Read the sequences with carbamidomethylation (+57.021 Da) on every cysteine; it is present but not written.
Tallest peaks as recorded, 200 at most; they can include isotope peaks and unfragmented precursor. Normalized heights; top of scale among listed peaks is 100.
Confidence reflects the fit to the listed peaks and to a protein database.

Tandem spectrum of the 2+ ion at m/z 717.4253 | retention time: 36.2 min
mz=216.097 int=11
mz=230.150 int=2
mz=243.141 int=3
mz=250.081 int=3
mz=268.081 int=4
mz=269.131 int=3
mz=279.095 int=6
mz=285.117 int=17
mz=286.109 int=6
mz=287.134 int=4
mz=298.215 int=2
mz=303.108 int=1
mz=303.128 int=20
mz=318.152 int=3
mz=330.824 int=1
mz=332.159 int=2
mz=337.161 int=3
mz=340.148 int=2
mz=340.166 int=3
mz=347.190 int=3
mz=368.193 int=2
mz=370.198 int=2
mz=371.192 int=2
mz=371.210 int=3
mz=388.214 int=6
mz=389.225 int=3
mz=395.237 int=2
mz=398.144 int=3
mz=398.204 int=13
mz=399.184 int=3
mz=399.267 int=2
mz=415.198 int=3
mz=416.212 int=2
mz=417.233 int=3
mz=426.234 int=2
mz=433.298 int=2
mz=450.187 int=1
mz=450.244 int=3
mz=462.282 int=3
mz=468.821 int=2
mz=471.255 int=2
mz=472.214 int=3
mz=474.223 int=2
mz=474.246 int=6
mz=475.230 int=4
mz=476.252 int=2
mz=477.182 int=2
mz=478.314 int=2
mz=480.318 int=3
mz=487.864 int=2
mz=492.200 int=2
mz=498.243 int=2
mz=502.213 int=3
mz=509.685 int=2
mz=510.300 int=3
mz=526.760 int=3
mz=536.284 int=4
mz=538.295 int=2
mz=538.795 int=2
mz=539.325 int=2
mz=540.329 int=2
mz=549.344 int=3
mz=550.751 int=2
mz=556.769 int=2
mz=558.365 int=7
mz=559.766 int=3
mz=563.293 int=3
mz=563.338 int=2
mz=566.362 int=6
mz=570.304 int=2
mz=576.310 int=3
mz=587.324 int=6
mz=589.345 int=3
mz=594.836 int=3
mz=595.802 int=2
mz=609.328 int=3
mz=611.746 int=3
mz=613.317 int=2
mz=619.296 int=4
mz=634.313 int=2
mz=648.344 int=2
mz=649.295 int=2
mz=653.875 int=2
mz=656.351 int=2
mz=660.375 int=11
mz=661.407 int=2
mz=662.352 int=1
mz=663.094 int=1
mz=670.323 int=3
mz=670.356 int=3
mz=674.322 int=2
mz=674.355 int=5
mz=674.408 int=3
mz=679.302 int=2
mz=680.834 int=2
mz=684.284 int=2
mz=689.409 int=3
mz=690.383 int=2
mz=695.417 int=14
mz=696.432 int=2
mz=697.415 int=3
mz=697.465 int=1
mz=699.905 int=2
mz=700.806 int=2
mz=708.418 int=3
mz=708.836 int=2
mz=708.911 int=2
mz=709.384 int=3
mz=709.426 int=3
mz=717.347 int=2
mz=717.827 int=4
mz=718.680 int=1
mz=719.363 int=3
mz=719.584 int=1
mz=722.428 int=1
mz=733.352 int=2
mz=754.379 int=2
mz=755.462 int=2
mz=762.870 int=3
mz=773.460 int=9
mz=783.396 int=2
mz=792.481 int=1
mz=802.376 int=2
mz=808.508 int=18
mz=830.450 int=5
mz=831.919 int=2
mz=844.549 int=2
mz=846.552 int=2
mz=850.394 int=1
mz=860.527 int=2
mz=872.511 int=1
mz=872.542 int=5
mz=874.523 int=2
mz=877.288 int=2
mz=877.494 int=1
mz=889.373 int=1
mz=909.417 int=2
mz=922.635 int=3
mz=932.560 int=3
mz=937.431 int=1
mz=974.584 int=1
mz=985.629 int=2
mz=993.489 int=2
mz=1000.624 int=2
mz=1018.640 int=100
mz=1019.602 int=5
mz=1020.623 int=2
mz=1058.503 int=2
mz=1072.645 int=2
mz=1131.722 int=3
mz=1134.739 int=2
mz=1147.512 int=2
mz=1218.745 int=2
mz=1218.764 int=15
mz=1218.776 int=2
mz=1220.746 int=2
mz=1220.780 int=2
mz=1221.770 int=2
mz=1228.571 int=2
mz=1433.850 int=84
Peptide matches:
1. SQSIPLLHQALVK, probability 0.99
Elemental formula: C65H112N18O18; Calculated mass: 1432.8402 Da; Mass error: -2.9 ppm; Backbone bonds with an ion: 8 of 12; From protein: Small ribosomal subunit protein uS2 (rpsB, B8GWS3); Species: Caulobacter vibrioides; Observed mass: 1432.836 Da; Order not fixed by the main ion series: S1-Q2, P5-L6, Q9-A10, V12-K13
Ion assignments: b2 at 216.097, b3-H2O at 285.117, b3 at 303.128, internal-HQA at 337.161, a4 at 388.214, b4-H2O at 398.204, b4-NH3 at 399.184, b4 at 416.212, internal-QSIP at 426.234, internal-LHQA at 450.244, b10(2+) at 538.295, y5 at 558.365, y10(2+) at 566.362, internal-PLLHQ at 589.345, b11(2+) at 594.836, b6-NH3 at 609.328, internal-PLLHQA at 660.375, y6 at 695.417, p-H2O(2+) at 708.418, p-NH3(2+) at 708.911, y7 at 808.508, y9 at 1018.640, y10 at 1131.722, y11 at 1218.764, p at 1433.850

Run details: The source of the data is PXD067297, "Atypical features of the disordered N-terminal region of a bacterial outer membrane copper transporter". Sample origin: Caulobacter vibrioides NA1000. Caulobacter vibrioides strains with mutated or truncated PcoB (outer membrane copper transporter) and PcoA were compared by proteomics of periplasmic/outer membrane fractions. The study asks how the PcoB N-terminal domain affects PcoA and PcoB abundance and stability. The sample: strain: NA1000; medium: PYE. Digestion: trypsin. For these measurements the instrument was timsTOF Pro.